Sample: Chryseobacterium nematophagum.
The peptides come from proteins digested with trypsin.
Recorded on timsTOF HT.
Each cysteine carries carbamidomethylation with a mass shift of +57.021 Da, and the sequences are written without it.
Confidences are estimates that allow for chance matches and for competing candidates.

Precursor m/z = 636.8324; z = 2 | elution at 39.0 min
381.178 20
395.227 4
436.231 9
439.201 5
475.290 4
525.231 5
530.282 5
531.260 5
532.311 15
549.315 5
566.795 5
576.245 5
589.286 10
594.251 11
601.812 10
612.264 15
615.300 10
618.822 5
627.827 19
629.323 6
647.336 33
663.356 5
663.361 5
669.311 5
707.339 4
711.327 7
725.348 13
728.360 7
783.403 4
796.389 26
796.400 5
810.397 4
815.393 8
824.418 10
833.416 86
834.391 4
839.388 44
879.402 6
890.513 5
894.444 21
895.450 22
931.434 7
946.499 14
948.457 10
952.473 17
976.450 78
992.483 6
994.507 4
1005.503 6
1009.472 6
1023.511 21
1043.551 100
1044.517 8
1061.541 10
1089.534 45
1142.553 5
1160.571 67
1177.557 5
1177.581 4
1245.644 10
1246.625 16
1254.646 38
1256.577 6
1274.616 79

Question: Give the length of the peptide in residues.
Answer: 12 residues in total.

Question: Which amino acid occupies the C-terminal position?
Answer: Lysine, symbol K.

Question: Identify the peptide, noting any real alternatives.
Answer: QTPIWDGTLGGK (very high)

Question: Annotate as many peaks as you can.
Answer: 475.290 = y5; 532.311 = y6 +G; 647.336 = y7 +D; 833.416 = y8 +W; 946.499 = y9 +I; 1043.551 = y10 +P; 629.323 = y7-H2O; 994.507 = b9-H2O; 627.827 = parent-H2O++

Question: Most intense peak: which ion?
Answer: That's y10 at m/z 1043.551, in other words the last 10 residues (PIWDGTLGGK), charge 1+.

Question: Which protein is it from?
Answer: Gliding motility-associated C-terminal domain-containing protein (D1632_13400, A0A3M7L9A1), residues 744 to 755; the same sequence is also encoded elsewhere (other genes: 1).

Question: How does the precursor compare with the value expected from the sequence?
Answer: The m/z calculates to 636.8328, so the error is -0.6 ppm.